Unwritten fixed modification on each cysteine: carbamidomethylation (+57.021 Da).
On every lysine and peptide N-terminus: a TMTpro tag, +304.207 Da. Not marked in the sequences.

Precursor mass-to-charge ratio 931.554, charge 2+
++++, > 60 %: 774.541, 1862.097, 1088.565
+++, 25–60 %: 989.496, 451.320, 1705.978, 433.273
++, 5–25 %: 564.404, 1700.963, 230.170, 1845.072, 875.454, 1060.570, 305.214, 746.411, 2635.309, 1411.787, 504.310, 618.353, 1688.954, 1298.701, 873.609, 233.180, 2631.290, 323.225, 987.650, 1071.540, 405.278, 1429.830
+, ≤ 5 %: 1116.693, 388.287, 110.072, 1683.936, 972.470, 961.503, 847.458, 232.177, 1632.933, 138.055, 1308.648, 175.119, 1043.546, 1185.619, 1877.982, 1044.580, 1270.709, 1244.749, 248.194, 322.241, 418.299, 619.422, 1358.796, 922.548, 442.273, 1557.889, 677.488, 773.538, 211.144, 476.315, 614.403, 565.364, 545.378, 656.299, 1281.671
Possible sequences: {"QANQENVPILK": "99%"}
Modified residues: only the fixed ones
Elemental formula: C70[13C]14H142N18[15N]4O24
Intensity explained: 74%
Backbone bonds with an ion: 10 of 10
Protein: Sodium/potassium-transporting ATPase subunit alpha (LOC103054113, A0A9F2R4B3)
Taxon: Python bivittatus
Measured neutral mass: 1861.093 Da
Specificity: one end was not made by the enzyme
Fragment assignments: 451.32 (y1), 564.40 (y2), 677.49 (y3), 774.54 (y4), 873.61 (y5), 987.65 (y6), 1116.69 (y7), 1244.75 (y8), 1358.80 (y9), 1429.83 (y10), 433.27 (b1), 504.31 (b2), 618.35 (b3), 746.41 (b4), 875.45 (b5), 989.50 (b6), 1088.57 (b7), 1185.62 (b8), 1298.70 (b9), 1411.79 (b10), 972.47 (b6-NH3), 1071.54 (b7-NH3), 1281.67 (b9-NH3), 405.28 (a1), 476.32 (a2), 847.46 (a5), 961.50 (a6), 1060.57 (a7), 1270.71 (a9), 922.55 (parent-H2O++), 1862.10 (parent), 211.14 (int(PI)), 305.21 (intact tag)

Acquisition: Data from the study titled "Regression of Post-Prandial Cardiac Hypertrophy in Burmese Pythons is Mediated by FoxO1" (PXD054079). Sample species: Python bivittatus. Sample details: material: heart ventricle tissue; mixed: pooled feeding timepoints (TMT multiplex). Protein digestion was performed with trypsin. The instrument was Q Exactive HF-X. The peak lists were processed by MaxQuant, which moves fragments of known charge to their 1+ m/z.